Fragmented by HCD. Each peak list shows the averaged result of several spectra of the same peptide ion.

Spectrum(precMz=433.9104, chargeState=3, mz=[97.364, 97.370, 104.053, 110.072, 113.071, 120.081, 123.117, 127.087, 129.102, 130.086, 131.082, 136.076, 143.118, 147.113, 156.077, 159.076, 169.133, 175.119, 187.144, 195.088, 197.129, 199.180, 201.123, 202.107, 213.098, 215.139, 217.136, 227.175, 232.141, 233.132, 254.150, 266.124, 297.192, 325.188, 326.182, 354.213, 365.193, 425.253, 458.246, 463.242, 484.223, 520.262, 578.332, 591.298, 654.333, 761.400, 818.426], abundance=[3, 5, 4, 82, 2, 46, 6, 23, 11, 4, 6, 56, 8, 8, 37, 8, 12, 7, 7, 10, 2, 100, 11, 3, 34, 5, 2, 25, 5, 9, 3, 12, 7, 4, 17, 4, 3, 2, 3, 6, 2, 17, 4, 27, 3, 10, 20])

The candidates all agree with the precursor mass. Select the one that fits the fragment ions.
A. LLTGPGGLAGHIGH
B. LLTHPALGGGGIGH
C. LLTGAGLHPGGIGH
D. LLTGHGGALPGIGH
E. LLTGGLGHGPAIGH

A, namely LLTGPGGLAGHIGH. For the b and y ions, the match counts are 10 for A, 4 for B, 5 for C, 5 for D and 5 for E.

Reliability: 99%
Fragment ions: 110.072 imm. H, 131.082 TG-CO internal, 156.077 y1, 159.076 TG internal, 187.144 LT-CO internal, 195.088 y2-H2O, 197.129 LT-H2O internal, 199.180 a2, 213.098 y2, 215.139 LT internal, 227.175 b2, 266.124 AGH internal, 325.188 PGGL internal, 326.182 y3, 365.193 GHIG internal, 458.246 y10++, 463.242 y4, 520.262 y5, 578.332 b7-H2O, 591.298 y6, 761.400 y8, 818.426 y9